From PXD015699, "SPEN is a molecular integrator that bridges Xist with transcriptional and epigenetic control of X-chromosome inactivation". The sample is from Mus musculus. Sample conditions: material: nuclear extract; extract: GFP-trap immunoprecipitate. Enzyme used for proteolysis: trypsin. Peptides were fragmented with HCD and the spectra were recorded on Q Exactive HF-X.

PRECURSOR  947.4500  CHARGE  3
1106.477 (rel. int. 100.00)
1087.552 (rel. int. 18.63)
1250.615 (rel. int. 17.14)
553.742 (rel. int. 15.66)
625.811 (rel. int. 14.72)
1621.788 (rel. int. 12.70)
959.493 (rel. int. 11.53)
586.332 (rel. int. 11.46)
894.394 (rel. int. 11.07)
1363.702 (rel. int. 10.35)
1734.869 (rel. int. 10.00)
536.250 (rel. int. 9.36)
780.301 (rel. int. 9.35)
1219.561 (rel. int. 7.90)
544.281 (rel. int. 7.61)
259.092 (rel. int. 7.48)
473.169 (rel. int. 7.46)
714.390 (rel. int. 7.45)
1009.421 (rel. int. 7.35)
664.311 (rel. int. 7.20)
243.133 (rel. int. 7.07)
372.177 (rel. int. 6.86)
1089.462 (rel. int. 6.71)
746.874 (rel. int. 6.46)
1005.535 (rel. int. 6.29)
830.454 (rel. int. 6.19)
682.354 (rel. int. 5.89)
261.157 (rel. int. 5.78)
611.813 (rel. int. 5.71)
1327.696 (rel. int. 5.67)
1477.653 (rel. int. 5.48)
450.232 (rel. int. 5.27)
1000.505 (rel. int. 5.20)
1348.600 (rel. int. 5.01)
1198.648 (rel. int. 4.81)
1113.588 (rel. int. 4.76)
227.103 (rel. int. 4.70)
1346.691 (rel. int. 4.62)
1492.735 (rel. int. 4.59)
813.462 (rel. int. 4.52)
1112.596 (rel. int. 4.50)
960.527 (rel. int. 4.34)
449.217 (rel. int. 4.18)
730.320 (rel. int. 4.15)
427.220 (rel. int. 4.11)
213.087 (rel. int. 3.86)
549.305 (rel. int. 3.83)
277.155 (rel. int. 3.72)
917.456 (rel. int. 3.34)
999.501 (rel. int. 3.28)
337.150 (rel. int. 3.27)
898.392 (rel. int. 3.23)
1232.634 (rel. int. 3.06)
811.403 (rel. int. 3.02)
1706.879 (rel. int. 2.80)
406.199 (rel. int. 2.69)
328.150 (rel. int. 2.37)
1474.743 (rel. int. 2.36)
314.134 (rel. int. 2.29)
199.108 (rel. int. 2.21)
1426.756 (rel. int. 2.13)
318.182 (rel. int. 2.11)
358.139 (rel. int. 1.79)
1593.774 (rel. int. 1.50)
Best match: GLFEQRVEQYLEELPDTEQSGMNK (very high, 99%)
Molecular formula: C122H190N32O44S
Theoretical neutral mass: 2839.3334 Da
Precursor mass error: -1.9 ppm
Matched intensity: 73%
Cleavages seen: 15 of 23
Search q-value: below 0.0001
Organism: Mus musculus
Precursor neutral mass: 2839.328 Da
Order not fixed by the main ion series: G1-F3, E4-V7, T17-E18, G21-M22, N23-K24
Assignments:
1106.477	y10
1087.552	b9
1250.615	b10
553.742	y10(2+)
625.811	b10(2+)
1621.788	b13
959.493	b8
894.394	y8
1363.702	b11
1734.869	b14
536.250	y5
1219.561	y11
544.281	b9(2+)
259.092	internal EE
1009.421	y9
664.311	y6
243.133	internal LE
372.177	internal LEE
746.874	b12(2+)
830.454	b7
682.354	b11(2+)
261.157	y2
1477.653	y13
1348.600	y12
1492.735	b12
449.217	y4
730.320	y13-H2O(2+)
427.220	internal LPDT
213.087	internal PD
277.155	internal YL
811.403	b13(2+)
1706.879	a14
406.199	internal YLE
1474.743	b12-H2O
314.134	internal PDT
318.182	b3